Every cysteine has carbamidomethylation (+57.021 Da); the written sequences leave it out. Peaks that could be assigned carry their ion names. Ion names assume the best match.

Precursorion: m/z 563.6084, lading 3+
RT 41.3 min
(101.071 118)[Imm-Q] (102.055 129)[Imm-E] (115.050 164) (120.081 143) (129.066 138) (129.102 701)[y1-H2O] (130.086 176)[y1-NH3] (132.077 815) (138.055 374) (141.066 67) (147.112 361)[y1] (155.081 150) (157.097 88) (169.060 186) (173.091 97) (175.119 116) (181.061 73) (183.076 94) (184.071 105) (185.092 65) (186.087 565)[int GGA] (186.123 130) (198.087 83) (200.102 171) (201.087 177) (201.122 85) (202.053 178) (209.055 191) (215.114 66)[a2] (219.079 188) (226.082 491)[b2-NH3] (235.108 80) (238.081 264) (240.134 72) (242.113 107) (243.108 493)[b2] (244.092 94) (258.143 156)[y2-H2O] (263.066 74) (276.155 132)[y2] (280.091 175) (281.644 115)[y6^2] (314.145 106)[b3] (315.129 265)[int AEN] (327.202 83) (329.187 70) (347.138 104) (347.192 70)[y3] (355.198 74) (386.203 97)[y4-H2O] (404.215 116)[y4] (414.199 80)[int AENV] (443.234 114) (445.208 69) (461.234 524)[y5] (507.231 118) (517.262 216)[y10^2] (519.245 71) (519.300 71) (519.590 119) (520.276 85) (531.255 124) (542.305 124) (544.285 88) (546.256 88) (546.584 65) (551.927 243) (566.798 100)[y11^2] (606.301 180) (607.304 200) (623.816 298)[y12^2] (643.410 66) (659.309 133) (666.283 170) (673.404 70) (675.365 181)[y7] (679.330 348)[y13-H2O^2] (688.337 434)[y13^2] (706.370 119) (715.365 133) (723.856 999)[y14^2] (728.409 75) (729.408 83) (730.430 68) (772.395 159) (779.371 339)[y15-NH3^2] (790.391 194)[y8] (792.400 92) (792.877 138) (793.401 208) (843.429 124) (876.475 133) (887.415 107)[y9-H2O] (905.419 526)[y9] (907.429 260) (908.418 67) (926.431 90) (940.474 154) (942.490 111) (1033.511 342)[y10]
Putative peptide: NQAENVKDDLTGGAEK
Probability: 0.99
PTMs: none; Elemental formula: C68H113N21O29; Monoisotopic mass: 1687.8013 Da; Explained intensity: 49%; Bonds covered: 14 of 15; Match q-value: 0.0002; Organism: Marchantia polymorpha; Observed mass: 1687.803 Da; Residues the ladder does not order: N1-Q2
Probably co-isolated: SPGLIDNTPGR, charge 2, m/z 563.80; its peaks: y1 (175.119) | b2 (185.092) | b3 (242.113) | b4 (355.198) | y5 (544.285) | y6 (659.309) | y7 (772.395)

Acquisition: Sample source (organism): Marchantia polymorpha. The protease here was trypsin. Precursors were fragmented using HCD; instrument: Q Exactive Plus.